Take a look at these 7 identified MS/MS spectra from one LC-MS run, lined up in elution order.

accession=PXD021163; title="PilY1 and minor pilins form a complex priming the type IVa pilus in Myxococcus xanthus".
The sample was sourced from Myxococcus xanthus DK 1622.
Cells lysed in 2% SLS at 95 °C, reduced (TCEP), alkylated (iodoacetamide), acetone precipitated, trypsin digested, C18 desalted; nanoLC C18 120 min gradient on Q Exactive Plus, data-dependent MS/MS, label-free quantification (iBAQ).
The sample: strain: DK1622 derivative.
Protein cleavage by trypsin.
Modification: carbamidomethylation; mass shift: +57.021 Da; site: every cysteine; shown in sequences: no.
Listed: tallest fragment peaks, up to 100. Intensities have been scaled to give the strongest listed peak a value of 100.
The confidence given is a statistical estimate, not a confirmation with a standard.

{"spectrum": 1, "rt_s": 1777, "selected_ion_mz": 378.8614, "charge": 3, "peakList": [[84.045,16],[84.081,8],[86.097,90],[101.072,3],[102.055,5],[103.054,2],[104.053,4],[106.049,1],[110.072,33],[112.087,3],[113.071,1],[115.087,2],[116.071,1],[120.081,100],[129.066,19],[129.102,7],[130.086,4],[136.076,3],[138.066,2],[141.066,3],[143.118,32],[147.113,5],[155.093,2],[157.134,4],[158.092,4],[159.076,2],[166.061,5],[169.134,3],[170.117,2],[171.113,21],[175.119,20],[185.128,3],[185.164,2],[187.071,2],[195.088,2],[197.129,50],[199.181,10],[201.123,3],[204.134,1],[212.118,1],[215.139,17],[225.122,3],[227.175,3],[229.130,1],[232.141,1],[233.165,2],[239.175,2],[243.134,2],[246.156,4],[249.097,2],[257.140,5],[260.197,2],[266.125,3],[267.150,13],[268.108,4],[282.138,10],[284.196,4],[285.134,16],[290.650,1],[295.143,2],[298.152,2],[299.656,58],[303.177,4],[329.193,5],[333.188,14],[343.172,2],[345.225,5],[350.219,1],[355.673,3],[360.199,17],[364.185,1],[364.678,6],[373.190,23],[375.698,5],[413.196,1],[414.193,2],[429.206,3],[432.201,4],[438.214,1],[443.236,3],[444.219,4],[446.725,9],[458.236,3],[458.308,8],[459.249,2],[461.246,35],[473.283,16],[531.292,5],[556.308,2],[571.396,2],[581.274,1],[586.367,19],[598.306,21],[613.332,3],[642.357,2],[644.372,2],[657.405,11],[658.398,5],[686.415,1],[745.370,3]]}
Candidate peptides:
  EIFFHQSAR	0.99
Marked peaks:
* 175.12 = y1
* 246.16 = y2
* 333.19 = y3
* 461.25 = y4
* 598.31 = y5
* 299.66 = y5(2+)
* 745.37 = y6
* 373.19 = y6(2+)
* 446.73 = y7(2+)
* 298.15 = y7(3+)
* 243.13 = b2
* 158.09 = y1-NH3
* 229.13 = y2-NH3
* 443.24 = y4-H2O
* 444.22 = y4-NH3
* 581.27 = y5-NH3
* 290.65 = y5-H2O(2+)
* 364.19 = y6-H2O(2+)
* 364.68 = y6-NH3(2+)
* 438.21 = y7-NH3(2+)
* 225.12 = b2-H2O
* 102.06 = a1
* 215.14 = a2
* 141.07 = internal SA-H2O
* 159.08 = internal SA
* 257.14 = internal FH-CO
* 266.13 = internal HQ
* 267.15 = internal FF-CO
* 285.13 = internal FH
* 295.14 = internal FF
* 413.20 = internal FHQ
* 432.20 = internal FFH
* 84.05 = Imm-E-H2O
* 86.10 = Imm-L/I
* 101.07 = Imm-Q
* 110.07 = Imm-H
* 112.09 = Imm-R-NH3
* 120.08 = Imm-F

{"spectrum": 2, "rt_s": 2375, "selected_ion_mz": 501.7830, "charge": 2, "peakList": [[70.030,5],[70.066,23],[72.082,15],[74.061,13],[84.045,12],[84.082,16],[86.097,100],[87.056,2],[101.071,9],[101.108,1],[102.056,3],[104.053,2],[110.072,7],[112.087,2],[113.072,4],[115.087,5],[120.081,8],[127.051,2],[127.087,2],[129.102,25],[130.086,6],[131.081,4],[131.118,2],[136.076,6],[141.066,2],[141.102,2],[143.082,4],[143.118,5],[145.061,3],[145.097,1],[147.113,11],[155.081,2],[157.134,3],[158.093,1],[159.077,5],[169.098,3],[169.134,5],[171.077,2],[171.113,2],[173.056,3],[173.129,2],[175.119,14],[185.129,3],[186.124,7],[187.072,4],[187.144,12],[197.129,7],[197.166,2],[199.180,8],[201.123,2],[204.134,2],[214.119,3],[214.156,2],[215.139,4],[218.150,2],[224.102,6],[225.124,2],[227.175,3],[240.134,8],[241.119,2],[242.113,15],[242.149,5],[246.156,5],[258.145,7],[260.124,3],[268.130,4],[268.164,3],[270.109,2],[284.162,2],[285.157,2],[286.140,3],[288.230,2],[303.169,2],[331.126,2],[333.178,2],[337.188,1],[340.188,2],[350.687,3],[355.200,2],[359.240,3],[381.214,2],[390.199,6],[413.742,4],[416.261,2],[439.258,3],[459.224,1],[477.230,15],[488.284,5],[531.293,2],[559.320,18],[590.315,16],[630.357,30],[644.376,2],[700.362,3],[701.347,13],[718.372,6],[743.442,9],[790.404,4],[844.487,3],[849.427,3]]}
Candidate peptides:
  ASTLAAELAR	0.99
Marked peaks:
* 175.12 = y1
* 246.16 = y2
* 359.24 = y3
* 488.28 = y4
* 559.32 = y5
* 630.36 = y6
* 743.44 = y7
* 844.49 = y8
* 159.08 = b2
* 260.12 = b3
* 158.09 = y1-NH3
* 413.74 = y8-H2O(2+)
* 141.07 = b2-H2O
* 242.11 = b3-H2O
* 355.20 = b4-H2O
* 131.08 = a2
* 74.06 = Imm-T
* 84.05 = Imm-E-H2O
* 86.10 = Imm-L/I
* 102.06 = Imm-E
* 112.09 = Imm-R-NH3

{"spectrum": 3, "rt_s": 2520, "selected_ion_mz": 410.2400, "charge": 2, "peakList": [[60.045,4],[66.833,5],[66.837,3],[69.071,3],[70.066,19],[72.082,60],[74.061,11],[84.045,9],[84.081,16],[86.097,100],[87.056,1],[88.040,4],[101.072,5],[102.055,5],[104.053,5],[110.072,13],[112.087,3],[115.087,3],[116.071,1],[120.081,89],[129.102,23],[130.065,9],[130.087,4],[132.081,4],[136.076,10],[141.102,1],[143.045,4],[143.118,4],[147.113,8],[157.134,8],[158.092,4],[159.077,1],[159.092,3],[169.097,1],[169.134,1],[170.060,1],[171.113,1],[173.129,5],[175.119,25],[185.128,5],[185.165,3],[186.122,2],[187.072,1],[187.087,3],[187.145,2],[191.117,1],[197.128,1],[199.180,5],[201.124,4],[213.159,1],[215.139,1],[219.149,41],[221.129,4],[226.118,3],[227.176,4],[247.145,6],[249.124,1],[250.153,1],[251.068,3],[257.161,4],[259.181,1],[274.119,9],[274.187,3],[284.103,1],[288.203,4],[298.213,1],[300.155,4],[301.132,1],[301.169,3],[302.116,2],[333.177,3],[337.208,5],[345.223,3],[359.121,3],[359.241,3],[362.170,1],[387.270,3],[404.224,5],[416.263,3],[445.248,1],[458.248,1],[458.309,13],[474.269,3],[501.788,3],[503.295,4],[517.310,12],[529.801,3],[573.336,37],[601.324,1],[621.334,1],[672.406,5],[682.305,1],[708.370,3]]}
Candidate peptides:
  FVDALVR	0.99
Marked peaks:
* 175.12 = y1
* 274.19 = y2
* 387.27 = y3
* 458.31 = y4
* 573.34 = y5
* 672.41 = y6
* 247.15 = b2
* 362.17 = b3
* 158.09 = y1-NH3
* 257.16 = y2-NH3
* 219.15 = a2
* 157.13 = internal AL-CO
* 159.08 = internal DA-CO
* 185.13 = internal AL
* 185.17 = internal LV-CO
* 187.07 = internal DA
* 213.16 = internal LV
* 300.16 = internal DAL
* 72.08 = Imm-V
* 86.10 = Imm-L/I
* 88.04 = Imm-D
* 112.09 = Imm-R-NH3
* 120.08 = Imm-F

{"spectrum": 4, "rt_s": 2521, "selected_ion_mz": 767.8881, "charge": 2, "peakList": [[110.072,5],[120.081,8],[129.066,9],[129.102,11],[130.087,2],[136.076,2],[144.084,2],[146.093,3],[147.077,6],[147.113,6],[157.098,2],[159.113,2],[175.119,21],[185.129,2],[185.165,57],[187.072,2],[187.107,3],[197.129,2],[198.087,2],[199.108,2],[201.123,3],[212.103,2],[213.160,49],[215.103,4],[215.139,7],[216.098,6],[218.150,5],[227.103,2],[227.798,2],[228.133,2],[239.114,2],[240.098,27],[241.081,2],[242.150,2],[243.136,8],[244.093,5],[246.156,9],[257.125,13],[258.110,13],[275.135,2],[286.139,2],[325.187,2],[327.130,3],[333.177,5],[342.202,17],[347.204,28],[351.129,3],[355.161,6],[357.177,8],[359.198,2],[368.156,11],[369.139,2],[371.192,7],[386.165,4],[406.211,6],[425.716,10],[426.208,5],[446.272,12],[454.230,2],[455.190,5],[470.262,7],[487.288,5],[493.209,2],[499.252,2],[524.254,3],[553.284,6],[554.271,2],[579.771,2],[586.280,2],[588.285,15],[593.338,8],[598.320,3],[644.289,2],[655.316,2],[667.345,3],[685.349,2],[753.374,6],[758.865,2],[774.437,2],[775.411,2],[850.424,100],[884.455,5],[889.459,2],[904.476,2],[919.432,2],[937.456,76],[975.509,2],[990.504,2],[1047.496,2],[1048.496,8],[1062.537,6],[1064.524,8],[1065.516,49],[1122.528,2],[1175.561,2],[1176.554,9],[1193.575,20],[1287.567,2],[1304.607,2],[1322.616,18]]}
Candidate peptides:
  VLEQQSPCFVTAR	0.99
Marked peaks:
* 175.12 = y1
* 246.16 = y2
* 347.20 = y3
* 446.27 = y4
* 593.34 = y5
* 753.37 = y6
* 850.42 = y7
* 425.72 = y7(2+)
* 937.46 = y8
* 1065.52 = y9
* 1193.58 = y10
* 1322.62 = y11
* 213.16 = b2
* 342.20 = b3
* 470.26 = b4
* 598.32 = b5
* 685.35 = b6
* 1047.50 = y9-H2O
* 1048.50 = y9-NH3
* 524.25 = y9-H2O(2+)
* 1175.56 = y10-H2O
* 1176.55 = y10-NH3
* 588.29 = y10-H2O(2+)
* 1304.61 = y11-H2O
* 667.35 = b6-H2O
* 185.17 = a2
* 198.09 = internal QS-H2O
* 201.12 = internal VT
* 215.14 = internal LE-CO
* 216.10 = internal QS
* 240.10 = internal EQ-H2O
* 243.14 = internal LE
* 257.13 = internal QQ
* 258.11 = internal EQ
* 368.16 = internal EQQ-H2O
* 371.19 = internal LEQ
* 386.17 = internal EQQ
* 499.25 = internal LEQQ
* 120.08 = Imm-F

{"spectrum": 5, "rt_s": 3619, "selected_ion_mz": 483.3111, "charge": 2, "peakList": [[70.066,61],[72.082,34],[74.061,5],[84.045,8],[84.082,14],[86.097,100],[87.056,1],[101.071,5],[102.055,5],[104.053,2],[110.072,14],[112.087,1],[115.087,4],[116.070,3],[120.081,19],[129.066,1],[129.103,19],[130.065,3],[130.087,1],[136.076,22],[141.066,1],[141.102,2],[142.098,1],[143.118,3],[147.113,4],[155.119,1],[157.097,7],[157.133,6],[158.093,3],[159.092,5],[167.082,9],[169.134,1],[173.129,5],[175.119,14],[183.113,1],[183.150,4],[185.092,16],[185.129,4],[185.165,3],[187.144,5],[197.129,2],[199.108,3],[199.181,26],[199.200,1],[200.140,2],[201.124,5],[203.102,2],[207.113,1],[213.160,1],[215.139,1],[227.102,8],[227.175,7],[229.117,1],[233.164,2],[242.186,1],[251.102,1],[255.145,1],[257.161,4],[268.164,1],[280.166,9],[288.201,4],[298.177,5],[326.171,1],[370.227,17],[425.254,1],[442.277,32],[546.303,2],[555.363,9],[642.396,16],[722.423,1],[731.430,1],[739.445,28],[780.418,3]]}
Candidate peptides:
  LLPSLPVAR	0.99
Marked peaks:
* 175.12 = y1
* 442.28 = y4
* 555.36 = y5
* 642.40 = y6
* 739.45 = y7
* 370.23 = y7(2+)
* 227.18 = b2
* 158.09 = y1-NH3
* 425.25 = y4-NH3
* 722.42 = y7-NH3
* 199.18 = a2
* 157.10 = internal PS-CO
* 167.08 = internal PS-H2O
* 169.13 = internal PV-CO
* 173.13 = internal SL-CO
* 183.11 = internal SL-H2O
* 185.09 = internal PS
* 197.13 = internal PV
* 201.12 = internal SL
* 268.16 = internal PVA
* 280.17 = internal LPS-H2O
* 298.18 = internal LPS
* 70.07 = Imm-P
* 72.08 = Imm-V
* 86.10 = Imm-L/I
* 112.09 = Imm-R-NH3

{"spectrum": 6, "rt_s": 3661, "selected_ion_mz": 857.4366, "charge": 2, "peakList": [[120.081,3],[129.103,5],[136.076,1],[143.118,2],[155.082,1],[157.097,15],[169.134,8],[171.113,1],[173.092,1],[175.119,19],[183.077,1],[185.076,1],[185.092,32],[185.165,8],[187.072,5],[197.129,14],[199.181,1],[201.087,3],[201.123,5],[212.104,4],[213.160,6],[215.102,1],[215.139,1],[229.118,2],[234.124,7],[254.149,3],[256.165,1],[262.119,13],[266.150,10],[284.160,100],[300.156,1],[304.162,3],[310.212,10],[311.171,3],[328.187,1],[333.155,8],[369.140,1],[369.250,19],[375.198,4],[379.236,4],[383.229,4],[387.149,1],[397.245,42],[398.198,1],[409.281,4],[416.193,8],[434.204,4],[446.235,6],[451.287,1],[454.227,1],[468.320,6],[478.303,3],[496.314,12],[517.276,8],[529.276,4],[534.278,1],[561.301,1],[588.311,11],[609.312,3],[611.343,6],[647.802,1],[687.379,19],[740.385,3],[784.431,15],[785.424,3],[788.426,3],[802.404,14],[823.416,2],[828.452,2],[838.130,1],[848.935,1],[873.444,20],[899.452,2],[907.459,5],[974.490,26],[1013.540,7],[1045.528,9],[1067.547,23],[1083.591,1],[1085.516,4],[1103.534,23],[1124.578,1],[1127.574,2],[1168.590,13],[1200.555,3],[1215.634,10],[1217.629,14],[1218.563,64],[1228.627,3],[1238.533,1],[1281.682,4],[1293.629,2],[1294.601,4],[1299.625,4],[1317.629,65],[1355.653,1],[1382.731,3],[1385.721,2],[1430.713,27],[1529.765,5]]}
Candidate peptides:
  SPVIVDETADVAAAAER	0.99
Marked peaks:
* 175.12 = y1
* 304.16 = y2
* 375.20 = y3
* 446.24 = y4
* 517.28 = y5
* 588.31 = y6
* 687.38 = y7
* 802.40 = y8
* 873.44 = y9
* 974.49 = y10
* 1103.53 = y11
* 1218.56 = y12
* 1317.63 = y13
* 1430.71 = y14
* 185.09 = b2
* 284.16 = b3
* 397.25 = b4
* 496.31 = b5
* 611.34 = b6
* 740.39 = b7
* 1085.52 = y11-H2O
* 1200.56 = y12-H2O
* 1299.63 = y13-H2O
* 266.15 = b3-H2O
* 379.24 = b4-H2O
* 478.30 = b5-H2O
* 823.42 = b8-H2O
* 157.10 = a2
* 256.17 = a3
* 369.25 = a4
* 468.32 = a5
* 143.12 = internal VA-CO
* 155.08 = internal TA-H2O
* 169.13 = internal PV-CO
* 171.11 = internal VA
* 173.09 = internal TA
* 183.08 = internal AE-H2O
* 185.17 = internal VI-CO
* 187.07 = internal AD
* 197.13 = internal PV
* 201.09 = internal AE
* 213.16 = internal VI
* 215.10 = internal VD
* 310.21 = internal PVI
* 328.19 = internal IVD
* 409.28 = internal PVIV
Likely interfering peptide: NFATITPADGPVQIDR, charge 2, m/z 857.94; its peaks: b2 262.12, b3 333.16, b4 434.20, y7 784.43, y8 899.45, y10 1067.55, y11 1168.59, y12 1281.68, y13 1382.73

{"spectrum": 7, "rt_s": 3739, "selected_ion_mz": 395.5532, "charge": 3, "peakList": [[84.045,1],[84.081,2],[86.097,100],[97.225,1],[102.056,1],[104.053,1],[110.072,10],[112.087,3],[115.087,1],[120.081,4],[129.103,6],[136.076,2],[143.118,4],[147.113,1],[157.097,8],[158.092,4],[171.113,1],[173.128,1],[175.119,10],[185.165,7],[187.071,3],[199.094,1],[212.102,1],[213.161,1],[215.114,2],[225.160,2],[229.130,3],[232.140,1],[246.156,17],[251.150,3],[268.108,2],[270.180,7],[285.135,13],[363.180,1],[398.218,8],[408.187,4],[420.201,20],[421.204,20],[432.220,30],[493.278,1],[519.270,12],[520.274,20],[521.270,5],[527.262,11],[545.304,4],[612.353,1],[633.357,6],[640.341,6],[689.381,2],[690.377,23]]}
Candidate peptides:
  FHLELLGEAR	0.99
Marked peaks:
* 175.12 = y1
* 246.16 = y2
* 432.22 = y4
* 545.30 = y5
* 285.14 = b2
* 398.22 = b3
* 527.26 = b4
* 640.34 = b5
* 158.09 = y1-NH3
* 229.13 = y2-NH3
* 612.35 = a5
* 143.12 = internal LG-CO
* 171.11 = internal LG
* 187.07 = internal GE
* 251.15 = internal HL
* 493.28 = internal HLEL
* 84.05 = Imm-E-H2O
* 86.10 = Imm-L/I
* 102.06 = Imm-E
* 110.07 = Imm-H
* 112.09 = Imm-R-NH3
* 120.08 = Imm-F